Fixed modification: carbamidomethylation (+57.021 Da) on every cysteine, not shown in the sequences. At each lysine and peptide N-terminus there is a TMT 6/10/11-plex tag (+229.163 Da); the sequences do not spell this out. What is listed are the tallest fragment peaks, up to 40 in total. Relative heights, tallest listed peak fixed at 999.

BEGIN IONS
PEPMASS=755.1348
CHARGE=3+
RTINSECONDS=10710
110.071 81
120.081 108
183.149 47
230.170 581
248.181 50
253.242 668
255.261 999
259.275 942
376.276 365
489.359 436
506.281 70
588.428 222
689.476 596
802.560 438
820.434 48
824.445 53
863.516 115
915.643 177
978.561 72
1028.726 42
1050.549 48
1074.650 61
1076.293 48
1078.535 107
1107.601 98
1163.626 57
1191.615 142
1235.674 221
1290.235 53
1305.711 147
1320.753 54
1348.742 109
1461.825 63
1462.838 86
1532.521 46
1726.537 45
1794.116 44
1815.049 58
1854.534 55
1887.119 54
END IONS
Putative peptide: FEKDEQLLITVIK (confidence 99%)
Mods: only the fixed ones
Molecular formula: C97[13C]12H182N19[15N]3O28
Theoretical neutral mass: 2262.3808 Da
Precursor error: +0.8 ppm
Share of listed intensity explained: 49%
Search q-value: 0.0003
Protein's organism: Mytilus galloprovincialis
Observed mass: 2262.383 Da
Stretches of unproven order: F1-E2, K3-D4
Explained peaks:
imm. F 120.081
cleaved tag 230.170
y1 376.276
y2 489.359
b2 506.281
y3 588.428
y4 689.476
y5 802.560
y6 915.643
b4 978.561
y7 1028.726
b5 1107.601
b6 1235.674
a7 1320.753
b7 1348.742
b8 1461.825
b8 iso1 1462.838

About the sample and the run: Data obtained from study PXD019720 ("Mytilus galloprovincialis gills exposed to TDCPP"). Species sampled: Mytilus galloprovincialis. The proteins underwent trypsin digestion. The peptides were measured on LTQ Orbitrap Elite.